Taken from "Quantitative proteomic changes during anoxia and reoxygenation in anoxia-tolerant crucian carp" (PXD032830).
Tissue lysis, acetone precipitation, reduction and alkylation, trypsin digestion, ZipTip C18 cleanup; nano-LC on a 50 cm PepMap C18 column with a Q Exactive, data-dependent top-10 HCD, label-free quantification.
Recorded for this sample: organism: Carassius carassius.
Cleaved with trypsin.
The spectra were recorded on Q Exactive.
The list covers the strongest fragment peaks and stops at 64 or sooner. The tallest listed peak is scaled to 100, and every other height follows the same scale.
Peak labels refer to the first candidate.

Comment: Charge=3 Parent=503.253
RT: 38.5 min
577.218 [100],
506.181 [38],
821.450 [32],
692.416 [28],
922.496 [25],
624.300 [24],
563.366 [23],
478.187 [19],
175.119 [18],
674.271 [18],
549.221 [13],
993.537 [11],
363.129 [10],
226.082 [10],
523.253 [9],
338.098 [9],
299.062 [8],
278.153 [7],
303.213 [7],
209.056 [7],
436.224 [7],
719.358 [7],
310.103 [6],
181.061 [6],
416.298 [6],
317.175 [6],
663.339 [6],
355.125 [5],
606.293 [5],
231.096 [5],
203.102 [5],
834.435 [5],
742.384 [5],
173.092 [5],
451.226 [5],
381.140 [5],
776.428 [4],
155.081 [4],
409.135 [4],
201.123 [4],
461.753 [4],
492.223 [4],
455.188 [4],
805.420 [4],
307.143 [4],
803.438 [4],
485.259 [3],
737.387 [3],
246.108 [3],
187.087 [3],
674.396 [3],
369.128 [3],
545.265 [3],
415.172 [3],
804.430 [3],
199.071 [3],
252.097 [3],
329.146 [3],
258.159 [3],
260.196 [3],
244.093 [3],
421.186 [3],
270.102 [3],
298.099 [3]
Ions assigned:
y_1 175.119
b_2-H2O 226.082
b_2 244.093
y_2 303.213
b_3-H2O 355.125
y_3 416.298
y_7 2+ 461.753
y_4 563.366
y_5-H2O 674.396
y_6-H2O 803.438
y_6-NH3 804.430
y_6 821.450
y_7 922.496
y_8 993.537
Leading candidate: ENEAAATEEFIKR
P(correct): 0.99
Modifications: none; Theoretical neutral mass: 1506.7314 Da; Backbone bonds with an ion: 8 of 12; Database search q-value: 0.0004; Measured neutral mass: 1506.737 Da; Residues the ladder does not order: E1-N2, E3-A5